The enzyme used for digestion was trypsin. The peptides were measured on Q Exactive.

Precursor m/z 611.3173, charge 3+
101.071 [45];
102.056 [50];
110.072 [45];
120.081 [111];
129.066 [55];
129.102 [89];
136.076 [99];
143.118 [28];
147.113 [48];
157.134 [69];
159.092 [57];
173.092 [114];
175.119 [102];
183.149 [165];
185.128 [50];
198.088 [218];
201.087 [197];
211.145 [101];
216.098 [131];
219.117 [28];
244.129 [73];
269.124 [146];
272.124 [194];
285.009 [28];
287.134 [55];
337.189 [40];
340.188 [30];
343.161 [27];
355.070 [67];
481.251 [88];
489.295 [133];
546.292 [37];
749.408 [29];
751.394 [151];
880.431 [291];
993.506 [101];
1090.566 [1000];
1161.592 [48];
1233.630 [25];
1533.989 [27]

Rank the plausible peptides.
AGSAIAEAAPIEFDWKR
Match confidence: secure, 99%

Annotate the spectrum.
101.07 → a2
102.06 → imm E
120.08 → imm F
129.07 → b2
157.13 → int. AI-CO
159.09 → imm W
173.09 → int. AE-CO
175.12 → y1
183.15 → int. PI-CO
185.13 → int. AI
198.09 → b3-H2O
201.09 → int. AE
211.15 → int. PI
216.10 → b3
269.12 → b4-H2O
272.12 → int. AEA
287.13 → b4
340.19 → int. PIE
343.16 → int. AEAA
489.30 → y3
751.39 → y5
880.43 → y6
993.51 → y7
1090.57 → y8
1161.59 → y9

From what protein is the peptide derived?
2-dehydro-3-deoxy-phosphogluconate aldolase (TPE_0516, S5ZKA0, Treponema pedis), residues 365 to 381.

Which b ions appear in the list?
b2, b3 and b4.